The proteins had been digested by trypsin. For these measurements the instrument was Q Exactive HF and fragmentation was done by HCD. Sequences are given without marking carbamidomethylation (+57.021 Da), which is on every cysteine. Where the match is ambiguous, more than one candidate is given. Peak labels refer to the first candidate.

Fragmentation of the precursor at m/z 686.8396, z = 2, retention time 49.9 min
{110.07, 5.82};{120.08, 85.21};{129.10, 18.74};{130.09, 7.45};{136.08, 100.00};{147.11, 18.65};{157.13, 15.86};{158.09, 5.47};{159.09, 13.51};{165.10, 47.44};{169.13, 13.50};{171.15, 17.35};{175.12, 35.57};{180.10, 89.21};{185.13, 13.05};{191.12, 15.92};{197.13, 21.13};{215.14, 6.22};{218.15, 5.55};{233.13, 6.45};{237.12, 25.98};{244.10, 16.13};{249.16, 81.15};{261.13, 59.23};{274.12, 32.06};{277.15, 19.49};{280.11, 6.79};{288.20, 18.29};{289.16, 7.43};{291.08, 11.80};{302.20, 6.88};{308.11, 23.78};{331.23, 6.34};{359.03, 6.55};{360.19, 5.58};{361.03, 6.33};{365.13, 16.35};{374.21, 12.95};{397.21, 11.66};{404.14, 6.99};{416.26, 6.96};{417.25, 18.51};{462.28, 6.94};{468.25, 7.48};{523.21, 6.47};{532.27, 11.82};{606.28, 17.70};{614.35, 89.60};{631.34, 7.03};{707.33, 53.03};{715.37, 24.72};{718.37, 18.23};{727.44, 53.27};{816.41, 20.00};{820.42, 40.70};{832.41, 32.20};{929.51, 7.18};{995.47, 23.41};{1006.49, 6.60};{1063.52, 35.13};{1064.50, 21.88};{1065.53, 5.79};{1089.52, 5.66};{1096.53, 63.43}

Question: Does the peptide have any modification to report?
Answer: No reportable modification.

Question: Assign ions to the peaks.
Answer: 175.12: y1; 288.20: y2; 417.25: y3; 631.34: y5; 718.37: y6; 832.41: y7; 995.47: y8; 1096.53: y9; 277.15: b2; 158.09: y1-NH3; 360.19: b3-H2O; 249.16: a2; 136.08: imm(Y)

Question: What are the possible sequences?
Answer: YITYNSVDELR 0.99

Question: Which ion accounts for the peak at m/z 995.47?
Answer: Ion y8 is the peak at m/z 995.47: the last 8 residues (YNSVDELR), charge 1+.

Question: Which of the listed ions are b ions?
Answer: b2.

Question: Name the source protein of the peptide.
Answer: acetylornithine transaminase (PHATRDRAFT_50577, B7GEJ6), residues 228 to 238.

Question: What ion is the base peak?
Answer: The ion at m/z 136.08 is imm(Y), corresponding to the immonium ion of tyrosine.